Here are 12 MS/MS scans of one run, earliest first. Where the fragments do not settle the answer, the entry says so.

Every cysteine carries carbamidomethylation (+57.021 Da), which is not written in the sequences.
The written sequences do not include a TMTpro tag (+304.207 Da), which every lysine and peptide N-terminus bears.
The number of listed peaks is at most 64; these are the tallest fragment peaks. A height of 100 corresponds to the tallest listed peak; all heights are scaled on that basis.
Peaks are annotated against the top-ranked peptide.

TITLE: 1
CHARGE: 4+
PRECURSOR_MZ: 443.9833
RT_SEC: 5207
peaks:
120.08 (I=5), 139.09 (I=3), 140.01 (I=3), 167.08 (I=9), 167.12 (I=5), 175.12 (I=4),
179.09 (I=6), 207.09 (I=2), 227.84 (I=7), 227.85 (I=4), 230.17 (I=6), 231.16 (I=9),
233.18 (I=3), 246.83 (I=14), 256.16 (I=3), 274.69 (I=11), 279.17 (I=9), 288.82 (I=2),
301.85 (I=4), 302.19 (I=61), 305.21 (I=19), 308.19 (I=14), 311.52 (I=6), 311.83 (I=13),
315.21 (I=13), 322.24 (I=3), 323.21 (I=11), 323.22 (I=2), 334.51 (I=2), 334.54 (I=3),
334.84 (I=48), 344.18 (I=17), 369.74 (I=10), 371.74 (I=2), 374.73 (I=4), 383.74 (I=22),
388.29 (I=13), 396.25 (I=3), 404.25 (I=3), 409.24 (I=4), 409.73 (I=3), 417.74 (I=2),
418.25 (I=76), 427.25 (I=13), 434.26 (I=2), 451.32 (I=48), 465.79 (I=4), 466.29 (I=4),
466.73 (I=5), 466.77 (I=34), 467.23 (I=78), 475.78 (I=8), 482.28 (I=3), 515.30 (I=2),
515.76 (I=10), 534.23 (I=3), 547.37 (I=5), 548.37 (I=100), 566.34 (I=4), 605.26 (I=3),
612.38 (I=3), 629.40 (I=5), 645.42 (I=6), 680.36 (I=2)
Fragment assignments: 231.16 b(1)^2; 274.69 y(2)^2; 288.82 b(4)^3; 305.21 intact tag; 315.21 b(3)-98^2; 323.21 y(3)^2; 371.74 y(4)^2; 383.74 b(4)-98^2; 451.32 y(1); 467.23 b(5)-98^2; 515.76 b(6)-98^2; 548.37 y(2); 629.40 b(3)-98; 645.42 y(3)
Proposed sequence: RVS(ph)HS(ph)PPPK - 0.99
Mods: phosphorylation on S3 and phosphorylation on S5
Molecular formula: C60[13C]14H125N17[15N]4O24P2
Calculated mass: 1771.9033 Da
Protein: Serine/arginine repetitive matrix protein 1 (SRRM1, Q8IYB3)
Order not shown by the fragments: V2-H4

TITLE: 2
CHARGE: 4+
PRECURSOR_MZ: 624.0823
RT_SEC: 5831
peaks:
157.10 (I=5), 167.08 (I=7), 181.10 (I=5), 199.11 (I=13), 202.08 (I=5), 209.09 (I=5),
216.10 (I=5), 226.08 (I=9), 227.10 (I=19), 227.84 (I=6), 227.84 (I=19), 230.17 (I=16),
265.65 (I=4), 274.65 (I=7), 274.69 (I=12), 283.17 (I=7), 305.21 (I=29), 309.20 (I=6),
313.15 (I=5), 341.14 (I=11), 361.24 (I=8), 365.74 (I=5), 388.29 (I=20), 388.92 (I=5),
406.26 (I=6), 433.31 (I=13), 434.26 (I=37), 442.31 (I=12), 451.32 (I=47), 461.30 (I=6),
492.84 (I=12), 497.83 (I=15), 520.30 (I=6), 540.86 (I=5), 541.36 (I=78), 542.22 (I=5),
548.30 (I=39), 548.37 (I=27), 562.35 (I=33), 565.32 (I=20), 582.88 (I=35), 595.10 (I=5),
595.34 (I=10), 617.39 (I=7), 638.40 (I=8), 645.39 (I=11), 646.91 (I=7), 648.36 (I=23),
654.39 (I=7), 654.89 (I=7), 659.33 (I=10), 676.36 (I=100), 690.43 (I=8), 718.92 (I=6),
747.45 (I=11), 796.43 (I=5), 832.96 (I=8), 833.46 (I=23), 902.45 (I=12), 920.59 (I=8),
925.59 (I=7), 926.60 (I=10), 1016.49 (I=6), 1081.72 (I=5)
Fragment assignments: 181.10 int PT-18; 199.11 int PT; 202.08 int NS; 209.09 int PE-18; 216.10 int SQ; 227.10 int PE; 305.21 intact tag; 341.14 int PEN; 361.24 y(4)^3; 406.26 a(1); 433.31 y(1)-18; 434.26 b(1); 442.31 y(2)^2; 451.32 y(1); 492.84 y(3)^2; 520.30 a(2); 541.36 y(4)^2; 548.30 b(2); 582.88 y(5)-98^2; 646.91 y(6)-98^2; 648.36 a(3); 659.33 b(3)-17; 676.36 b(3); 690.43 y(7)-98^2; 747.45 y(8)-98^2; 796.43 y(8)^2; 902.45 b(5); 1016.49 b(6); 1081.72 y(4)
Proposed sequence: ENQPENSQT(ph)PTKK - 0.98
Mods: phosphorylation on T9
Molecular formula: C85[13C]21H177N22[15N]6O37P
Calculated mass: 2492.3094 Da
Protein: Cell division cycle protein 20 homolog (CDC20, Q12834)
Order not shown by the fragments: P4-E5, S7-T9

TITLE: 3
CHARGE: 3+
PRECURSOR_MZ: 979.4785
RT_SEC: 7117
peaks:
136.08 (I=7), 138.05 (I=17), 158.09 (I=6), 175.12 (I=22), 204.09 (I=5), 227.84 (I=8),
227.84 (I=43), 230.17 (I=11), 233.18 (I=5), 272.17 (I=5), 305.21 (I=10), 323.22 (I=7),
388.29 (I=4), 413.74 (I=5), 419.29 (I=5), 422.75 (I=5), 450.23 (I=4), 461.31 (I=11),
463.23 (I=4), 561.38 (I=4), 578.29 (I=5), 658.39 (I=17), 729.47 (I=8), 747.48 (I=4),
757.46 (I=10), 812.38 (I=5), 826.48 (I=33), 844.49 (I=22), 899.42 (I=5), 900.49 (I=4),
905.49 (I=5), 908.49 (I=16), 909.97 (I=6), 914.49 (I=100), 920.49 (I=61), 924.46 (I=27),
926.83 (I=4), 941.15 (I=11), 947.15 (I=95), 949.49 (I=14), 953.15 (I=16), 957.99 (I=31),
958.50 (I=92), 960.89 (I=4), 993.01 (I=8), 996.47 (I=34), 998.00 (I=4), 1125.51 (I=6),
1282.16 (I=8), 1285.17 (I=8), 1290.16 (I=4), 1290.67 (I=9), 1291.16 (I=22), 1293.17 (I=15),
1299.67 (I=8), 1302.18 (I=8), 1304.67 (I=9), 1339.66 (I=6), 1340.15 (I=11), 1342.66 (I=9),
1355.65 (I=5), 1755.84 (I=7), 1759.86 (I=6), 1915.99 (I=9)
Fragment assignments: 136.08 Imm-Y; 158.09 y(1)-17; 175.12 y(1); 305.21 intact tag; 422.75 b(5)-98^2; 450.23 y(4); 461.31 b(1); 561.38 a(2); 578.29 y(5); 658.39 b(3)-98; 757.46 b(4)-98; 812.38 y(7); 844.49 b(5)-98; 899.42 y(8); 924.46 b(5)-18; 996.47 y(9); 1125.51 y(10)
Proposed sequence: RQS(ph)VSPPY(ph)KEPSAYQSSTR - 0.45; or RQS(ph)VS(ph)PPYKEPSAYQSSTR - 0.40; or RQSVS(ph)PPY(ph)KEPSAYQSSTR - 0.15
The fragments leave the site open.
Protein: Cyclin-dependent kinase 12 (CDK12, Q9NYV4)

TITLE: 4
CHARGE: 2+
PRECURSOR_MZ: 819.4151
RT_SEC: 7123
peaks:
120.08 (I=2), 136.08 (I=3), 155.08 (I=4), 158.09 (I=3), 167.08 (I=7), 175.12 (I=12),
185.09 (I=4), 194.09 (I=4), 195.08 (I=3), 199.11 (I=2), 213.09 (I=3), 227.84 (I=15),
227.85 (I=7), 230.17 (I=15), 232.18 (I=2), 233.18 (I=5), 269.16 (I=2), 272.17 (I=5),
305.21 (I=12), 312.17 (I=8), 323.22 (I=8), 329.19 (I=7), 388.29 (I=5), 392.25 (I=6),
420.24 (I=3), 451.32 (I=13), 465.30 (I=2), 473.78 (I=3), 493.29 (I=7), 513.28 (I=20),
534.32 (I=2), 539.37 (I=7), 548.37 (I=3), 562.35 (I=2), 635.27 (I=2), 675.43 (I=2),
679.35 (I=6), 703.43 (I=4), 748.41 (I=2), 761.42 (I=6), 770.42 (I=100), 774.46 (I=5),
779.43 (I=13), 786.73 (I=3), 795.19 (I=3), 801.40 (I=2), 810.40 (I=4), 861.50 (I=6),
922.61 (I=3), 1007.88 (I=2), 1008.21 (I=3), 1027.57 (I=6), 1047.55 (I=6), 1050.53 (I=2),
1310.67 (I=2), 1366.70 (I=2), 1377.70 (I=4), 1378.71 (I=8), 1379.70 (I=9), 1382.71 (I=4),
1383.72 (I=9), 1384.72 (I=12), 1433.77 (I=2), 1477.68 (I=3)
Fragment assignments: 155.08 int PG; 158.09 y(1)-17; 167.08 int SP-18; 175.12 y(1); 185.09 int SP; 199.11 int TP; 305.21 intact tag; 312.17 y(3)-17; 329.19 y(3); 392.25 b(1); 465.30 a(2); 493.29 b(2); 513.28 y(5); 562.35 a(3); 675.43 a(4); 679.35 y(7)-98; 703.43 b(4); 770.42 precursor-98^2; 774.46 b(5); 810.40 precursor-18^2; 861.50 b(6); 1027.57 b(8)-98; 1047.55 y(11)-98
Proposed sequence: STPLASPS(ph)PSPGR - 0.98
Mods: phosphorylation on S8
Molecular formula: C61[13C]7H114N17[15N]2O25P
Calculated mass: 1636.8146 Da
Protein: Protein ELYS (AHCTF1, Q8WYP5)
Order not shown by the fragments: P3-L4, P7-S8, P9-S10, P11-G12

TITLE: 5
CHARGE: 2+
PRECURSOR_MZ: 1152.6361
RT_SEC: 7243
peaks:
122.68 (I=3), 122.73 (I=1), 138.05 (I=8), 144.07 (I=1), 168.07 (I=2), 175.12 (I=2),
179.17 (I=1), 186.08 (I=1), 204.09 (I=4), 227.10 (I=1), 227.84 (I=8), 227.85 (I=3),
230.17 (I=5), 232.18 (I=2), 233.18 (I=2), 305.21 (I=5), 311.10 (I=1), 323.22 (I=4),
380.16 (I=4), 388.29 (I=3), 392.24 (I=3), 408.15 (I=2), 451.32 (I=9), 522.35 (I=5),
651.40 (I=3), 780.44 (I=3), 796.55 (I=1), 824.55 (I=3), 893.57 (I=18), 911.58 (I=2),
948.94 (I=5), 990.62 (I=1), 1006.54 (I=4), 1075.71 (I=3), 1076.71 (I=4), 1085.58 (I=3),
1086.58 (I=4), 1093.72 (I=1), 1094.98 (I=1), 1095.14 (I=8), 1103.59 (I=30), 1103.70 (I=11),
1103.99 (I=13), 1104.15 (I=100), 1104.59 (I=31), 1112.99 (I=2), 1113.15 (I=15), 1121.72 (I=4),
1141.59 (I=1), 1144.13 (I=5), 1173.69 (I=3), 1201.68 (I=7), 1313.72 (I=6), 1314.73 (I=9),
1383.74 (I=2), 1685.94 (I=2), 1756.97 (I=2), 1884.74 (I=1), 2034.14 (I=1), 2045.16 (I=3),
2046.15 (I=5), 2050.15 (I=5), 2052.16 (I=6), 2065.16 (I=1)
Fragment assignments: 305.21 intact tag; 392.24 b(1); 451.32 y(1); 522.35 y(2); 651.40 y(3); 780.44 y(4); 796.55 a(2); 824.55 b(2); 893.57 b(3)-98; 990.62 b(4)-98; 1006.54 y(6); 1085.58 y(7)-18; 1103.59 y(7); 1103.70 b(5)-98; 1144.13 precursor-17^2; 1173.69 a(5); 1201.68 b(5); 1313.72 y(9); 1314.73 y(9) 13C
Proposed sequence: SKS(ph)PLPPEEEAK - 0.99
Mods: phosphorylation on S3
Molecular formula: C81[13C]21H170N17[15N]6O33P
Calculated mass: 2303.2596 Da
Protein: Heterogeneous nuclear ribonucleoprotein U-like protein 2 (HNRNPUL2, Q1KMD3)
Order not shown by the fragments: P4-L5, P7-E8

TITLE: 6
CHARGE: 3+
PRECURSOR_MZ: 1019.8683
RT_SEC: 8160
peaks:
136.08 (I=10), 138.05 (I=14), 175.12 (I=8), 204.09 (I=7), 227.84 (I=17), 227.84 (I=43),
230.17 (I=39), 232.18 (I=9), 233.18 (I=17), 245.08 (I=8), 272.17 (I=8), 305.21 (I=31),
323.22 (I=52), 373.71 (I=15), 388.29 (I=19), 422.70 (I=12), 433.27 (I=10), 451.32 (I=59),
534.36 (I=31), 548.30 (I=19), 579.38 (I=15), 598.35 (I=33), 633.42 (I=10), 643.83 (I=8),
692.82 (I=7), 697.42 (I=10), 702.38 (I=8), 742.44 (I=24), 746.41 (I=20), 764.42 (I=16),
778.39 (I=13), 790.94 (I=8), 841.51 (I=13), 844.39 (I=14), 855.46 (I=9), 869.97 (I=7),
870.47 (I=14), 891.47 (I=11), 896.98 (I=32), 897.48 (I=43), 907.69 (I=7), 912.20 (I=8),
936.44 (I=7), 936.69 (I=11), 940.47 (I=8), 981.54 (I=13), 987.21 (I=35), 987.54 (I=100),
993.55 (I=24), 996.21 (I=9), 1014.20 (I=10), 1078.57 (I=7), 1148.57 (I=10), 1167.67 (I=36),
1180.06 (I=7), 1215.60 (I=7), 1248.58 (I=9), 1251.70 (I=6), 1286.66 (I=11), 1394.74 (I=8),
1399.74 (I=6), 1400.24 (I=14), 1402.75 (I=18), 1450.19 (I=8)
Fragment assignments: 136.08 Imm-Y; 305.21 intact tag; 433.27 b(1); 451.32 y(1); 548.30 b(2); 579.38 y(2); 742.44 y(3); 778.39 b(4); 790.94 b(8)^2; 841.51 y(4); 855.46 b(9)^2; 891.47 b(5); 896.98 b(10)-98^2; 897.48 b(10)-98^2 13C; 987.21 precursor-98^3; 987.54 precursor-98^3 13C; 1148.57 b(7); 1167.67 y(7)
Proposed sequence: QDTELQEKET(ph)PTQVYQK - 0.99
Mods: phosphorylation on T10
Molecular formula: C112[13C]21H217N26[15N]6O46P
Calculated mass: 3056.5889 Da
Protein: Centrosomal protein of 170 kDa (CEP170, Q5SW79)
Order not shown by the fragments: T3-E4, Q6-E7, P11-Q13

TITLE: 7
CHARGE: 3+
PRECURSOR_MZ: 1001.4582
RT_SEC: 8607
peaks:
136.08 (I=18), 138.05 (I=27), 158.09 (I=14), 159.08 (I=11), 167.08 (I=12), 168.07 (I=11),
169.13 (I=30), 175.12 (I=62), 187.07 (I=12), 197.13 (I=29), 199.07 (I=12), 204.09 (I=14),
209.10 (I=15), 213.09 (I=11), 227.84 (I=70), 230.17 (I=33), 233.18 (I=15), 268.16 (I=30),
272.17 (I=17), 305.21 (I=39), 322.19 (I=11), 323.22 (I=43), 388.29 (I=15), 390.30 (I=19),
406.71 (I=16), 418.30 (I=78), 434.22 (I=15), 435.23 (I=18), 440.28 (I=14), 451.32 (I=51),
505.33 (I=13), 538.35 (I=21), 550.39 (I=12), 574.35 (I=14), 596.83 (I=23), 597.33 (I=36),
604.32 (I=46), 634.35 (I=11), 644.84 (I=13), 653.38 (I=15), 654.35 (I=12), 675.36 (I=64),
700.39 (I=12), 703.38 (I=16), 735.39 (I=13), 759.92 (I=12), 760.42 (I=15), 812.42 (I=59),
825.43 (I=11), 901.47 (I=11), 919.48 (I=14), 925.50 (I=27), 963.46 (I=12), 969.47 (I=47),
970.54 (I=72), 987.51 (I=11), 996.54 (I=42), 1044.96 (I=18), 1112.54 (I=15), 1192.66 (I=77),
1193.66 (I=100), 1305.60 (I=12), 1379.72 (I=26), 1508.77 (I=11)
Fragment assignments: 158.09 y(1)-17; 175.12 y(1); 268.16 int PVA; 305.21 intact tag; 322.19 int ALH; 390.30 a(1); 406.71 y(7)^2; 418.30 b(1); 434.22 y(3); 505.33 b(2); 574.35 b(3)-98; 596.83 y(11)^2; 604.32 y(5); 675.36 y(6); 812.42 y(7); 919.48 b(7)-98; 925.50 y(8); 996.54 y(9); 1192.66 y(11); 1193.66 y(11) 13C
Proposed sequence: LSS(ph)SGSNCSSGSEGEPVALHAGICVR - 0.40; or LSSS(ph)GSNCSSGSEGEPVALHAGICVR - 0.30; or LSSSGS(ph)NCSSGSEGEPVALHAGICVR - 0.15; or none of these - 0.15
The fragments leave the site open.
Protein: Ubiquitin carboxyl-terminal hydrolase 24 (USP24, Q9UPU5)

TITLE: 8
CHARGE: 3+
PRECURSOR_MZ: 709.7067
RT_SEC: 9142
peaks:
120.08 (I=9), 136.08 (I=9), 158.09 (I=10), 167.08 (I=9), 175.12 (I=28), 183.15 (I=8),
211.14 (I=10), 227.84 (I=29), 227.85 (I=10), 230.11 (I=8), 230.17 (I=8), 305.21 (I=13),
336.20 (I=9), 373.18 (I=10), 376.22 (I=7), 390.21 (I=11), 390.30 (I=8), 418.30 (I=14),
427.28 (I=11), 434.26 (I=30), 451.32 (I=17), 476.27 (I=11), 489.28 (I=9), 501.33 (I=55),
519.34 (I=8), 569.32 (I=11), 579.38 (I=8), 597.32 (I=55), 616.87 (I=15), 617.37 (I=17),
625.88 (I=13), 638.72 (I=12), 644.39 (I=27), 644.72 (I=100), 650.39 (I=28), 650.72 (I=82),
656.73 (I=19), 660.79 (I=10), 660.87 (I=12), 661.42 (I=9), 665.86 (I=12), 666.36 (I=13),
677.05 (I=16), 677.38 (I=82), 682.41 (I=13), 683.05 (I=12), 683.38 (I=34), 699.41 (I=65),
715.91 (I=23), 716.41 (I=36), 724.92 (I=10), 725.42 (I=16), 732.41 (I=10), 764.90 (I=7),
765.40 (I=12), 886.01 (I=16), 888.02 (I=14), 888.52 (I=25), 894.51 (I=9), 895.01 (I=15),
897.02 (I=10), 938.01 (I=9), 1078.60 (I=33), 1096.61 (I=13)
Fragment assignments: 158.09 y(1)-17; 175.12 y(1); 305.21 intact tag; 373.18 y(4)-17; 390.21 y(4); 390.30 a(1); 418.30 b(1); 427.28 b(5)-98^2; 476.27 b(5)^2; 489.28 y(5); 501.33 b(2)-98; 665.86 b(10)-98^2; 666.36 b(10)-98^2 13C; 677.05 precursor-98^3; 699.41 y(7); 715.91 y(15)-98^2; 716.41 y(15)-98^2 13C; 764.90 y(15)^2; 765.40 y(15)^2 13C; 1078.60 y(12)-98
Proposed sequence: LT(ph)PVRPAAAS(ph)PIVSGAR - 0.90
Mods: phosphorylation on T2 and phosphorylation on S10
Molecular formula: C81[13C]7H154N24[15N]2O30P2
Calculated mass: 2126.0975 Da
Protein: Lysine-specific demethylase 2A (KDM2A, Q9Y2K7)
Order not shown by the fragments: P3-R5, P6-S10, P11-I12, S14-A16

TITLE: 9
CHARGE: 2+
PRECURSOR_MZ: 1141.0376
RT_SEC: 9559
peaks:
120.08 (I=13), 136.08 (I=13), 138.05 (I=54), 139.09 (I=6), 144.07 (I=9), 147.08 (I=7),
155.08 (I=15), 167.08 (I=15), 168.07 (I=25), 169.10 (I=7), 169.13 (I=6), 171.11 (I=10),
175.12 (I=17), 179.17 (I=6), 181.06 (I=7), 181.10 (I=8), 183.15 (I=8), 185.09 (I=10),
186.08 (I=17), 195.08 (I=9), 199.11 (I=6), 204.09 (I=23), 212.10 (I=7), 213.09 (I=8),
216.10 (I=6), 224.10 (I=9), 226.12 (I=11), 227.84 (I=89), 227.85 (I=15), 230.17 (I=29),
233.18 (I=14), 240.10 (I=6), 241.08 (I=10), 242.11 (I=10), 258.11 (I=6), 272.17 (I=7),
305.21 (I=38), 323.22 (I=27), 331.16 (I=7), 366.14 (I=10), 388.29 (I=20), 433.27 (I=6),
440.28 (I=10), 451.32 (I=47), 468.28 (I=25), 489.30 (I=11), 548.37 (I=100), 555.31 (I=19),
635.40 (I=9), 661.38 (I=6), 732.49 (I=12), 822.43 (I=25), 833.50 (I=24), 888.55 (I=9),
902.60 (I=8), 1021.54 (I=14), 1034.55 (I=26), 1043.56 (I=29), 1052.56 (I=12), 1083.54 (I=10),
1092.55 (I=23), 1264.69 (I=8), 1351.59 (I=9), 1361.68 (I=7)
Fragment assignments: 136.08 Imm-Y; 305.21 intact tag; 440.28 a(1); 451.32 y(1); 468.28 b(1); 548.37 y(2); 555.31 b(2); 635.40 y(3); 822.43 b(5)-98; 833.50 y(5)
Proposed sequence: YSPTS(ph)PTYS(ph)PTSPK - 0.70; or YSPT(ph)SPTYS(ph)PTSPK - 0.10; or YSPTS(ph)PT(ph)YSPTSPK - 0.05; or YSPTS(ph)PTY(ph)SPTSPK - 0.05
The fragments leave the site open.
Protein: DNA-directed RNA polymerase II subunit RPB1 (POLR2A, P24928)

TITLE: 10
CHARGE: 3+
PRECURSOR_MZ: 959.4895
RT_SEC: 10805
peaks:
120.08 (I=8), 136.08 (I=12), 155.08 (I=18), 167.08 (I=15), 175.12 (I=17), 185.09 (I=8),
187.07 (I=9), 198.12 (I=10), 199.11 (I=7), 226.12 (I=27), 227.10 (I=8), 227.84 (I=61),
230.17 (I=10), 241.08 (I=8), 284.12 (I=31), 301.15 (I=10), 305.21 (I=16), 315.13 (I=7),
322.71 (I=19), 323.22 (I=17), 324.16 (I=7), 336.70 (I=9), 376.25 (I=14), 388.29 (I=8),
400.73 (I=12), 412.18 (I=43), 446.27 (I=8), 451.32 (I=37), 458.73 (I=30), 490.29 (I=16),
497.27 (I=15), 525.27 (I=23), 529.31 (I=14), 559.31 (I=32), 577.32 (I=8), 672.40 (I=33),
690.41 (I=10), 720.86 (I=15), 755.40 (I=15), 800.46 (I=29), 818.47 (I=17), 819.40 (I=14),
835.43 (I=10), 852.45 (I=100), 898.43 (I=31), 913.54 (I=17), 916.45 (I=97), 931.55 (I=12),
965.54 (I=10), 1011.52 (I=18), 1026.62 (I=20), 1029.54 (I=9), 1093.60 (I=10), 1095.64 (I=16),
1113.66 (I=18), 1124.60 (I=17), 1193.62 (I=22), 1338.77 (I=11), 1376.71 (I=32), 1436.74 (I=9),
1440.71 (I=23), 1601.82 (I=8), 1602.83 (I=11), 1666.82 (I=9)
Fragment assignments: 155.08 int PG; 167.08 int SP-18; 175.12 y(1); 185.09 int SP; 187.07 int GE; 198.12 int PQ-28; 199.11 int PE-28; 226.12 int PQ; 227.10 int PE; 284.12 int PGE; 305.21 intact tag; 315.13 int GEQ; 324.16 int PPE; 376.25 b(1); 412.18 int QPGE; 446.27 y(4); 458.73 y(8)^2; 490.29 b(2); 525.27 int PGEQL; 529.31 y(5)-64; 559.31 b(3)-98; 672.40 b(4)-98; 720.86 y(13)^2; 755.40 y(7)-64; 800.46 b(5)-98; 819.40 y(7); 852.45 y(8)-64; 898.43 b(5); 913.54 b(6)-98; 916.45 y(8); 965.54 y(9)-64; 1011.52 b(6); 1026.62 b(7)-98; 1029.54 y(9); 1093.60 y(10)-64; 1113.66 b(8)-98; 1124.60 b(7); 1193.62 b(8)-18; 1338.77 b(10)-98; 1376.71 y(13)-64; 1436.74 b(10); 1440.71 y(13); 1601.82 y(15)-64; 1602.83 y(15)-64 13C
Proposed sequence: ANS(ph)LQLLSPQPGEQLPPEM(ox)TVAR - 0.99
Mods: phosphorylation on S3 and oxidation on M19
Molecular formula: C115[13C]7H204N31[15N]2O42PS
Calculated mass: 2875.4476 Da
Protein: Cyclin-dependent kinase-like 5 (CDKL5, O76039)
Order not shown by the fragments: S3-Q5, S8-Q10, P11-Q14, P17-M19, T20-A22

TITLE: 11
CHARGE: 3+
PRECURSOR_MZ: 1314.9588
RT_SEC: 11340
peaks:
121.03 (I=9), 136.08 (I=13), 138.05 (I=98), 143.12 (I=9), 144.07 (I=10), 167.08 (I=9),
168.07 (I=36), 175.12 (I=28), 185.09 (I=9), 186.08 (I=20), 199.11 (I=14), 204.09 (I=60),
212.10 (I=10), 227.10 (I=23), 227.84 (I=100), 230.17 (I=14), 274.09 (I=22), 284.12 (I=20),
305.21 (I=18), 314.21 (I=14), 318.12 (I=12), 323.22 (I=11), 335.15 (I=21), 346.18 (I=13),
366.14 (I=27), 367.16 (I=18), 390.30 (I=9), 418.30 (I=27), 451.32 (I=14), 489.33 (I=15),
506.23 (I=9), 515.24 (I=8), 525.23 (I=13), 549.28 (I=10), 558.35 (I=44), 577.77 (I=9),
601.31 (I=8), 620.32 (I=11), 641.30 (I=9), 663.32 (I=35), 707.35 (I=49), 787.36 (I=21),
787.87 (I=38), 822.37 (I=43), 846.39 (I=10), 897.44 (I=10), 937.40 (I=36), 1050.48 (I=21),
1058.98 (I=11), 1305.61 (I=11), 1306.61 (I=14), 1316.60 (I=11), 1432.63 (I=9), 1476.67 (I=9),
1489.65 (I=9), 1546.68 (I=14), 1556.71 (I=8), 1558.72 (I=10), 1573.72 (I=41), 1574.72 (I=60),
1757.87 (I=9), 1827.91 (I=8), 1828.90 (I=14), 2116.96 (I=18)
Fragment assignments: 175.12 y(1); 212.10 int PGG; 284.12 int PEG; 305.21 intact tag; 318.12 y(2)-17; 335.15 y(2); 390.30 a(1); 418.30 b(1); 489.33 b(2); 549.28 y(4); 558.35 b(3)-98; 620.32 y(5); 707.35 y(6); 787.36 y(16)^2; 787.87 y(16)^2 13C; 822.37 y(7); 897.44 b(6); 937.40 y(8); 1050.48 y(9); 1305.61 y(12); 1306.61 y(12) 13C; 1316.60 b(11); 1476.67 y(15); 1558.72 b(13); 1573.72 y(16); 1574.72 y(16) 13C; 1827.91 b(16); 1828.90 b(16) 13C
Proposed sequence: LAS(ph)PSGSTSSGLEVVAPEGTSAPGGGPGTLDDSATICR - 0.90
Mods: phosphorylation on S3
Molecular formula: C154[13C]7H266N43[15N]2O65PS
Calculated mass: 3941.8526 Da
Protein: Transcription intermediary factor 1-beta (TRIM28, Q13263)
Order not shown by the fragments: S3-G6, S7-G11, L12-E13, V14-A16, P17-A22, P27-T29, T35-I36

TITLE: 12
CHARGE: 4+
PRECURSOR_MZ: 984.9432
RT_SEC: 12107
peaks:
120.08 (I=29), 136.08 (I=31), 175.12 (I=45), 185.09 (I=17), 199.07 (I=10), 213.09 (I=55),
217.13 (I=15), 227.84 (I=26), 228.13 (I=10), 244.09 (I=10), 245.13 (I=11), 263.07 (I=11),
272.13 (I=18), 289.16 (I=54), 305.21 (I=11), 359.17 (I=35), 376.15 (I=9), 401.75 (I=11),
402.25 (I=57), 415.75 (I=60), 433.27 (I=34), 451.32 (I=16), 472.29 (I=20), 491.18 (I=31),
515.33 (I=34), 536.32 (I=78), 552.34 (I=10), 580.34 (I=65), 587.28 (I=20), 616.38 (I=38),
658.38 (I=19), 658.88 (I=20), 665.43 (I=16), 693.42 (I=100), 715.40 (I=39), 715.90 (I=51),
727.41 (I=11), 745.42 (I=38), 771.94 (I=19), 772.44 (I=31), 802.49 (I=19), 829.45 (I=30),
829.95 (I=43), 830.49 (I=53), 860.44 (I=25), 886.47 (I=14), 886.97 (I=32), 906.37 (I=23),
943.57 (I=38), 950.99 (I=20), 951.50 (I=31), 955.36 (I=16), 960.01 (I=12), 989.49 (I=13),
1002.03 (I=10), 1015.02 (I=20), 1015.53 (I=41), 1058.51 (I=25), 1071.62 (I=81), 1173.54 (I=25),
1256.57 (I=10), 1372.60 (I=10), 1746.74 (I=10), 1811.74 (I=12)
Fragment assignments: 120.08 Imm-F; 136.08 Imm-Y; 175.12 y(1); 185.09 int PD-28; 213.09 int PD; 217.13 int PF-28; 228.13 int NL; 244.09 int NE; 245.13 int PF; 263.07 int DM(ox); 272.13 y(2)-17; 289.16 y(2); 305.21 intact tag; 359.17 int PFN; 376.15 int PDY; 402.25 y(3); 415.75 b(4)^2; 433.27 b(1); 472.29 b(5)^2; 491.18 int PDYD; 515.33 y(4); 536.32 b(6)^2; 552.34 a(2); 580.34 b(2); 587.28 int PFNLD; 616.38 y(5); 658.38 b(8)^2; 658.88 b(8)^2 13C; 665.43 a(3); 693.42 b(3); 715.40 b(9)^2; 715.90 b(9)^2 13C; 727.41 y(6)-18; 745.42 y(6); 771.94 b(10)^2; 772.44 b(10)^2 13C; 802.49 a(4); 829.45 b(11)^2; 829.95 b(11)^2 13C; 830.49 b(4); 860.44 y(7); 886.47 b(12)^2; 943.57 b(5); 950.99 b(13)^2; 951.50 b(13)^2 13C; 989.49 y(8); 1015.02 b(14)^2; 1015.53 b(14)^2 13C; 1058.51 y(9)-98; 1071.62 b(6); 1173.54 y(10)-98
Proposed sequence: QFIHIQPFNLDNEQPDYDM(ox)DS(ph)EDETLLNR - 0.99
Mods: oxidation on M19 and phosphorylation on S21
Molecular formula: C161[13C]7H252N41[15N]2O62PS
Calculated mass: 3935.7522 Da
Protein: Enhancer of polycomb homolog 2 (EPC2, Q52LR7)
Order not shown by the fragments: P7-F8, P15-S21

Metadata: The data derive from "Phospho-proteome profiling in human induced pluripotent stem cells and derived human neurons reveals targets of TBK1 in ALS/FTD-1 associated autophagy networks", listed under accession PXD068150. Material from Homo sapiens was analysed. Peptides were generated by digestion with trypsin. Fragmentation type: HCD.